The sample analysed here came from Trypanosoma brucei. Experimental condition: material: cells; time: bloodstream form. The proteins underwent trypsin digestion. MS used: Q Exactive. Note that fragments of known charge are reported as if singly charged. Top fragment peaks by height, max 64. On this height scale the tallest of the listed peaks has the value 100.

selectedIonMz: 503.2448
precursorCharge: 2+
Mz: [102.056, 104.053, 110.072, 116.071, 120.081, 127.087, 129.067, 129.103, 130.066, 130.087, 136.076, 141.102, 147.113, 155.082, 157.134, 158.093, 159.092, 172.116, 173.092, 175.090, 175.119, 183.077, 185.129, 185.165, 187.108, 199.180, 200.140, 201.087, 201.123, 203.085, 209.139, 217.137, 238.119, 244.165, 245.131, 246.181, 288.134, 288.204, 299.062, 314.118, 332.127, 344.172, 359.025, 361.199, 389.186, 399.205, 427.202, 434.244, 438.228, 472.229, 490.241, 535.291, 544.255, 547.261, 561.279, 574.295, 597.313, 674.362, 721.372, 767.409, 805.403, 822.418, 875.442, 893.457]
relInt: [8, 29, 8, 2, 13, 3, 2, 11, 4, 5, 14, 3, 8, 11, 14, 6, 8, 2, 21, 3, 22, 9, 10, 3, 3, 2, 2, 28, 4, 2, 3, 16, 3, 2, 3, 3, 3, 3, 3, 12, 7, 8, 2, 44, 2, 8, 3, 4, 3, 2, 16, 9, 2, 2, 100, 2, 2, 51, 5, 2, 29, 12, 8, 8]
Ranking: {"EAMIAEWR": 0.99}
PTMs: none; Elemental formula: C44H68N12O13S; Precursor error: +0.1 ppm; Share of listed intensity explained: 71%; Neutral mass: 1004.475 Da; Order not fixed by the main ion series: E1-A2
Identified fragments:
mz,ion
102.056,a1+
104.053,M immonium
157.134,internal IA-CO
158.093,y1-NH3+
159.092,W immonium
173.092,a2+
175.090,internal AM-CO
175.119,y1+
183.077,b2-H2O+
185.129,internal IA
201.087,b2+
203.085,internal AM
217.137,internal MI-CO
245.131,internal MI
314.118,b3-H2O+
332.127,b3+
344.172,y2-NH3+
361.199,y2+
427.202,b4-H2O+
472.229,y3-H2O+
490.241,y3+
544.255,y4-NH3+
561.279,y4+
674.362,y5+
805.403,y6+